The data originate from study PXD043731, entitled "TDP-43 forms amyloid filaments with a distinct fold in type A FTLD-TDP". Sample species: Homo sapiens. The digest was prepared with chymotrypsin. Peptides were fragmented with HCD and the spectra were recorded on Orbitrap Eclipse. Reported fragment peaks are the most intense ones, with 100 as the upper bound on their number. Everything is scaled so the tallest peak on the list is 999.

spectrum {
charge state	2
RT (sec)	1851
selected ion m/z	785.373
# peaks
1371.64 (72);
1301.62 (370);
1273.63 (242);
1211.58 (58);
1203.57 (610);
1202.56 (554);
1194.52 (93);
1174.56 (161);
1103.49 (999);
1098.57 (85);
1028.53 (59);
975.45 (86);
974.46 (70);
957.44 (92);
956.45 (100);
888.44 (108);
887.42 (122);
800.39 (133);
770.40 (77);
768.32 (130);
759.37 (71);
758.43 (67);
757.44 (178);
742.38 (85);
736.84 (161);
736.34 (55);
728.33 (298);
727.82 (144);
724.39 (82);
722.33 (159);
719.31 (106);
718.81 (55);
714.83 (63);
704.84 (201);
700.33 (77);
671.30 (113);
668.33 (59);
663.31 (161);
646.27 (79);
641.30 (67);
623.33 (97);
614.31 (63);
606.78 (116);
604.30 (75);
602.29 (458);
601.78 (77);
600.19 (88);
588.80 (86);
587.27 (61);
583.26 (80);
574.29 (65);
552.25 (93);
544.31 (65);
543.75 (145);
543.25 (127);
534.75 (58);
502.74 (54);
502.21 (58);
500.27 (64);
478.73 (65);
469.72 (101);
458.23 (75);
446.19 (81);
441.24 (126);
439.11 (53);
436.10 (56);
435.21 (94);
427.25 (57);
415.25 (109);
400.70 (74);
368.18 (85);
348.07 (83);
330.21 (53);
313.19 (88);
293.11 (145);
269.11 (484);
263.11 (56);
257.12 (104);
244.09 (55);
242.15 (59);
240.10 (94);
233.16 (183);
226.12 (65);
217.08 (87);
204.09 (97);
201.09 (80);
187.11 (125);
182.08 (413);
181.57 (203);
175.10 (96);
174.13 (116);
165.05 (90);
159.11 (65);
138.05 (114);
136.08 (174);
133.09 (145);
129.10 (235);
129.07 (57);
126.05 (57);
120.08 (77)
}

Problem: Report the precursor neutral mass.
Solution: Applying (m/z − 1.00728) × 2 yields 1568.731 Da.

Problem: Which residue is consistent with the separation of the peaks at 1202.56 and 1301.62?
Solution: Observed 99.06, residue mass 99.07, matched to valine (V).

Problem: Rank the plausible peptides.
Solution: RTSQEPTSSEVVSY (almost certain)

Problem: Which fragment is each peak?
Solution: immonium Y 136.08 | y1 182.08 | y2 269.11 | y3 368.18 | b7++ 400.70 | b8-H2O++ 435.21 | TSQE internal 446.19 | b9-H2O++ 478.73 | PTSSE internal 502.21 | b10-H2O++ 543.25 | b10-H2O++ iso1 543.75 | b10++ 552.25 | b11++ 601.78 | b5 602.29 | b7 800.39 | b8 887.42 | b9-H2O 956.45 | b9-NH3 957.44 | b9 974.46 | b10 1103.49 | a11 1174.56 | b11 1202.56 | b11 iso1 1203.57 | a12 1273.63 | b12 1301.62 | b13-NH3 1371.64